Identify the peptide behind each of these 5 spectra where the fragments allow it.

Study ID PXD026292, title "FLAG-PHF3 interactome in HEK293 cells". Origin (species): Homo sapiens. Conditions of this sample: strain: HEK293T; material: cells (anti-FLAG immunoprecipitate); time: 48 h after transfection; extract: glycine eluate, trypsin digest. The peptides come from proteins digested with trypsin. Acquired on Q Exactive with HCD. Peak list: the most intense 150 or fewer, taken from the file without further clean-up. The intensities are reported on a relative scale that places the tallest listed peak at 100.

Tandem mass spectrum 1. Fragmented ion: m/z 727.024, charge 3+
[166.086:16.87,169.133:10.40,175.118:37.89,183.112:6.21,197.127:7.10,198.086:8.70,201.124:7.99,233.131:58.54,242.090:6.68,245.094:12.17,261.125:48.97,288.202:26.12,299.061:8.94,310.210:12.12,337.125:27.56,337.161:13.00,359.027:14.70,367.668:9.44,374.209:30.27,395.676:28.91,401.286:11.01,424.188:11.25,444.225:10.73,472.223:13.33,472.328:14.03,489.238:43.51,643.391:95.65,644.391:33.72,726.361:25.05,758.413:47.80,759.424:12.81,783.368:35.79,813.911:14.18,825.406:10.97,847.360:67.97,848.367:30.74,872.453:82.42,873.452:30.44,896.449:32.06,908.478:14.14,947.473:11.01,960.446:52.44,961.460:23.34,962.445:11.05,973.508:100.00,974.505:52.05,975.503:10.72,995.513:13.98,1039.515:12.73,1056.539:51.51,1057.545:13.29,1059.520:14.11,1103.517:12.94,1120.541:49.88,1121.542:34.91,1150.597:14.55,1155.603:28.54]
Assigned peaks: 175.118 -> y1 | 288.202 -> y2 | 401.286 -> y3 | 472.328 -> y4 | 643.391 -> y6 | 758.413 -> y7 | 872.453 -> y8 | 973.508 -> y9 | 1120.541 -> y10 | 847.360 -> b8 | 960.446 -> b9 | 1059.520 -> b10 | 1056.539 -> y10-CH4SO | 1103.517 -> y10-NH3 | 1155.603 -> y11-CH4SO | 644.391 -> y6 isotope | 759.424 -> y7 isotope | 848.367 -> b8 isotope | 873.452 -> y8 isotope | 974.505 -> y9 isotope | 975.503 -> y9 2nd isotope | 1057.545 -> y10-CH4SO isotope | 1121.542 -> y10 isotope
Leading candidate: M[Dioxidation]LLDPMGGIVM[Oxidation]TNDGNAILR
Match probability: 45%
Other contenders: MLLDPM[Dioxidation]GGIVM[Oxidation]TNDGNAILR [40%]
Neutral mass: 2178.050 Da

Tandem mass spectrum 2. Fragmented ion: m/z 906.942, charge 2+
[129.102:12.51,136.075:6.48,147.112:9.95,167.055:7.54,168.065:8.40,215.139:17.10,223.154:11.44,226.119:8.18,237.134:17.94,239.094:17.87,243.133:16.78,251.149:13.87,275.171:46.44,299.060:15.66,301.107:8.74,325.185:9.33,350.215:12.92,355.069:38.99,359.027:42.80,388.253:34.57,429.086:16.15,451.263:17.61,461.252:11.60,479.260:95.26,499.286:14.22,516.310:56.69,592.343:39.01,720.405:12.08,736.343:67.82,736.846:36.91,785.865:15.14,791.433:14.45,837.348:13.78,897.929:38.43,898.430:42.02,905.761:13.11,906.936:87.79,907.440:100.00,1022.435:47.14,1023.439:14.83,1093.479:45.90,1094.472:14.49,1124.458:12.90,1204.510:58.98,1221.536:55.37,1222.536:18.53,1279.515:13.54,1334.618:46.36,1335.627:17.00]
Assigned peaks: 147.112 -> y1 | 275.171 -> y3 | 388.253 -> y4 | 516.310 -> y5 | 837.348 -> y8 | 1022.435 -> y10 | 1093.479 -> y11 | 1221.536 -> y12 | 1334.618 -> y13 | 736.343 -> y14++ | 785.865 -> y15++ | 243.133 -> b2 | 479.260 -> b4 | 592.343 -> b5 | 720.405 -> b6 | 791.433 -> b7 | 129.102 -> y1-H2O | 499.286 -> y5-NH3 | 1204.510 -> y12-NH3 | 461.252 -> b4-H2O | 215.139 -> a2 | 451.263 -> a4 | 897.929 -> precursor-H2O++ | 906.936 -> precursor++ | 223.154 -> int HI-CO | 237.134 -> int VH | 251.149 -> int HI | 350.215 -> int IVH | 736.846 -> y14++ isotope | 898.430 -> precursor-H2O++ isotope | 907.440 -> precursor++ isotope | 1023.439 -> y10 isotope | 1222.536 -> y12 isotope | 1335.627 -> y13 isotope
Leading candidate: EIVHIQAGQC[Methylthio]GN[Deamidated]QIGAK
Match probability: 50%
Other contenders: EIVHLQAGQC[Methylthio]GN[Deamidated]QIGAK [50%]
Neutral mass: 1811.869 Da

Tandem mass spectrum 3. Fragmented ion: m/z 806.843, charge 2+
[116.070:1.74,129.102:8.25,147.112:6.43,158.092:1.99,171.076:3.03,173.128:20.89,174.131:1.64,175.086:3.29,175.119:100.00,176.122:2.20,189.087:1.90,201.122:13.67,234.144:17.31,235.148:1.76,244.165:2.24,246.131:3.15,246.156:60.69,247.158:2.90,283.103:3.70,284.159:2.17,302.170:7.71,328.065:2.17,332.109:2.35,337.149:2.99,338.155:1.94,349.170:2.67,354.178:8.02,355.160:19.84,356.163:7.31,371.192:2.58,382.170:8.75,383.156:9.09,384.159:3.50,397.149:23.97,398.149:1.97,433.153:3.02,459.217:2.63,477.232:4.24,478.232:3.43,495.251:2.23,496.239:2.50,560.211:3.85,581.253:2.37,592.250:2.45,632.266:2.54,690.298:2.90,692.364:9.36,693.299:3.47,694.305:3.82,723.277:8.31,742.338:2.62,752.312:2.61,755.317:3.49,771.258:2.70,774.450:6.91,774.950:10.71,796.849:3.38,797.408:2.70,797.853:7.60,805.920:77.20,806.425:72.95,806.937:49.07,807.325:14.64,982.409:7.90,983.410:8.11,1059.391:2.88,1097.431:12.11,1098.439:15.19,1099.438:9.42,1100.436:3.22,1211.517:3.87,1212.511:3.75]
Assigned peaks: 175.119 -> y1 | 246.156 -> y2 | 397.149 -> y3 | 560.211 -> y4 | 723.277 -> y5 | 201.122 -> b2 | 302.170 -> b3 | 158.092 -> y1-NH3 | 284.159 -> b3-H2O | 371.192 -> b4-H2O | 173.128 -> a2 | 171.076 -> int TS-H2O | 189.087 -> int TS | 332.109 -> int SED | 433.153 -> int TSED | 174.131 -> a2 isotope | 176.122 -> y1 isotope | 247.158 -> y2 isotope | 398.149 -> y3 isotope
Leading candidate: SLTSEDSAVYYC[Trioxidation]AR
Match probability: 90%
Other contenders: nothing close
PTMs: trioxidation on C12 | Calculated mass: 1611.6723 Da | Neutral mass: 1611.671 Da

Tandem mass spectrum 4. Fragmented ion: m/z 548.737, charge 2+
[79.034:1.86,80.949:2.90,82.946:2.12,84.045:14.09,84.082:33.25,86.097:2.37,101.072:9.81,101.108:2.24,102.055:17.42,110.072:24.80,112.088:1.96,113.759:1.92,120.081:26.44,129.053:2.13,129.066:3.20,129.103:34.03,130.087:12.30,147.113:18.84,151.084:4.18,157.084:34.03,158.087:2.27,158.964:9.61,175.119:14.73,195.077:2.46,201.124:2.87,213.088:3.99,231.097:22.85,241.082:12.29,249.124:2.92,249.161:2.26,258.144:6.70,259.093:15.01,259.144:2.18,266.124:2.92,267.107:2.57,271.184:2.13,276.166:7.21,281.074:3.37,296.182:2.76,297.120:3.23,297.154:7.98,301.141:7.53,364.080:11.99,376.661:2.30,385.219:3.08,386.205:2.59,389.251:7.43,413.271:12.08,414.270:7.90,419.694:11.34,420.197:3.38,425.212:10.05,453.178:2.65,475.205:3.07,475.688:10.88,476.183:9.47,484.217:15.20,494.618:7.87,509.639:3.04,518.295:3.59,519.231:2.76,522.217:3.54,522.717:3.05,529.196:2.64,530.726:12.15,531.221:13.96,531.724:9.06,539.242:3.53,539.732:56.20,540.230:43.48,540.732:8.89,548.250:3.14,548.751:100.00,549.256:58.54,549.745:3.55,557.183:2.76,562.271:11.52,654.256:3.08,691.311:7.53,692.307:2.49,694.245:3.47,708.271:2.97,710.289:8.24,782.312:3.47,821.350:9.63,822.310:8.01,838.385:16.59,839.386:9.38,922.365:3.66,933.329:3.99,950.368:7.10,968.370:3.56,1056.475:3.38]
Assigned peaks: 147.113 -> y1 | 691.311 -> y5 | 838.385 -> y6 | 419.694 -> y6++ | 484.217 -> y7++ | 259.093 -> b2 | 557.183 -> b4 | 694.245 -> b5 | 822.310 -> b6 | 950.368 -> b7 | 475.688 -> b7++ | 129.103 -> y1-H2O | 130.087 -> y1-NH3 | 258.144 -> y2-NH3 | 385.219 -> y3-H2O | 386.205 -> y3-NH3 | 821.350 -> y6-NH3 | 475.205 -> y7-H2O++ | 241.082 -> b2-H2O | 933.329 -> b7-NH3 | 102.055 -> a1 | 231.097 -> a2 | 922.365 -> a7 | 539.732 -> precursor-H2O++ | 266.124 -> int HQ | 84.045 -> imm(E-H2O) | 84.082 -> imm(K-NH3) | 101.072 -> imm(Q) | 101.108 -> imm(K) | 110.072 -> imm(H) | 120.081 -> imm(F) | 420.197 -> y6++ isotope | 540.230 -> precursor-H2O++ isotope | 540.732 -> precursor-H2O++ 2nd isotope | 839.386 -> y6 isotope
Leading candidate: EEFEHQQK with a sodium ion in place of a proton (+21.982 Da); the site is not settled
Match probability: 90%
Other contenders: nothing close
Neutral mass: 1095.459 Da

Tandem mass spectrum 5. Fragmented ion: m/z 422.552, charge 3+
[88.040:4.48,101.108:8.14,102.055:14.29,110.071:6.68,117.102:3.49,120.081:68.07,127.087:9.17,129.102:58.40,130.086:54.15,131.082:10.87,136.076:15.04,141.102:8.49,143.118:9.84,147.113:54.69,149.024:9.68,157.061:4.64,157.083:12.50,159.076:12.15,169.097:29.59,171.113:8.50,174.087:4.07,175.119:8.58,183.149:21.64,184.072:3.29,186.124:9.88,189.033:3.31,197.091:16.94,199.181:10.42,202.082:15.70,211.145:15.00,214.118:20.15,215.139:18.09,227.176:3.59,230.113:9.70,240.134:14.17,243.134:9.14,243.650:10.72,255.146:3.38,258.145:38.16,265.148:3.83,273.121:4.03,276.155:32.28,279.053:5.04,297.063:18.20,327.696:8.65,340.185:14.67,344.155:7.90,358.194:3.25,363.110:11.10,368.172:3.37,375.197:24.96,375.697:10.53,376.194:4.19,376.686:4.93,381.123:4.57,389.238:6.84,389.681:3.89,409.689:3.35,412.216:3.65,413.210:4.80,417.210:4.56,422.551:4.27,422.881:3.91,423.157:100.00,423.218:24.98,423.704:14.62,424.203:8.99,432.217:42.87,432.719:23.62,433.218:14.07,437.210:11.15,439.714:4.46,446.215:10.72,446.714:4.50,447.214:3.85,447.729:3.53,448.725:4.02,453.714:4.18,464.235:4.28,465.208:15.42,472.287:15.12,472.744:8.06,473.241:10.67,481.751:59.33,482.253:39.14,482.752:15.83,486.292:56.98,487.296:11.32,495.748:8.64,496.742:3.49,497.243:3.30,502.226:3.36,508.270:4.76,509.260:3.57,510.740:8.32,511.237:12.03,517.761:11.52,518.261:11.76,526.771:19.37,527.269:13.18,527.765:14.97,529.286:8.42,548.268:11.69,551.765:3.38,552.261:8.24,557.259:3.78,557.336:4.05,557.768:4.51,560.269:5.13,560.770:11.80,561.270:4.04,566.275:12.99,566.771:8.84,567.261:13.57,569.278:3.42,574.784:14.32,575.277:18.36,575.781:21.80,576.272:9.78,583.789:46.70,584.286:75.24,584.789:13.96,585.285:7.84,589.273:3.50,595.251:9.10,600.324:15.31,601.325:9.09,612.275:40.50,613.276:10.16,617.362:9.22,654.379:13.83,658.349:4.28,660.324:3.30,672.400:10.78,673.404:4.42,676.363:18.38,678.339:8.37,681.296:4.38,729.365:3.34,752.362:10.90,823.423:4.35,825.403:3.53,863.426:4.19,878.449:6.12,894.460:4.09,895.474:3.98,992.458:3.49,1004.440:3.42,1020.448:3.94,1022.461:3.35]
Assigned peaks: no ion series assigned
Leading candidate: unknown
Neutral mass: 1264.634 Da